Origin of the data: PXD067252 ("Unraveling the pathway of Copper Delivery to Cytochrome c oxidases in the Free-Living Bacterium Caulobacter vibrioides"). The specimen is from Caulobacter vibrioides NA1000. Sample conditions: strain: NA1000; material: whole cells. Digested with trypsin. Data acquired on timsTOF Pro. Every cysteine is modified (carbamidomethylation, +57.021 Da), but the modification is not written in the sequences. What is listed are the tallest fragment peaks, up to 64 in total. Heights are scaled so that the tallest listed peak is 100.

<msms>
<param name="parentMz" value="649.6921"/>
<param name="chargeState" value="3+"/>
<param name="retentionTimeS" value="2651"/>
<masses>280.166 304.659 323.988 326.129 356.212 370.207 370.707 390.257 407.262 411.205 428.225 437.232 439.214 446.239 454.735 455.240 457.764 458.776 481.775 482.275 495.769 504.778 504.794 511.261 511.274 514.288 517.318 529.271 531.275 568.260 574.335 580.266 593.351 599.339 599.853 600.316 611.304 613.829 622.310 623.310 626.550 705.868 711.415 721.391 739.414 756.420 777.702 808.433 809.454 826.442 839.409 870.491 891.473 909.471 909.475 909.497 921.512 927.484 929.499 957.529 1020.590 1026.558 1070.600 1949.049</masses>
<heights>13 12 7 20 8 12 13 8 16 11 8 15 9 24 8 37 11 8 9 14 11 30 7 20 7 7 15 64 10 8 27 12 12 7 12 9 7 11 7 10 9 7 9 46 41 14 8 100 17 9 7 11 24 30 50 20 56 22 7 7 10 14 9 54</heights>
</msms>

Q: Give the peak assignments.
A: 808.43: y_7; 529.27: b_5; 921.51: y_8; 909.48: b_9-H2O; 721.39: y_6; 739.41: b_7; 455.24: b_9-H2O++; 504.78: b_10-H2O++; 574.34: y_5; 446.24: FGQL internal; 927.48: b_9; 511.26: b_5-H2O; 517.32: y_4; 1026.56: b_10; 370.21: b_7++; 304.66: b_6-H2O++; 411.21: b_4-NH3; 613.83: b_12++; 1020.59: y_9; 711.42: a_7; 826.44: b_8; 428.23: b_4

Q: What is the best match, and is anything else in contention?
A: RGDVTPISTVLSFGQLTR
Confidence: confident, 99%
Probably co-isolated: MGHIELASPVAHIWFLK/3 at m/z 650.35, with 326.13: b_3; 407.26: y_3; 439.21: b_4; 839.41: b_8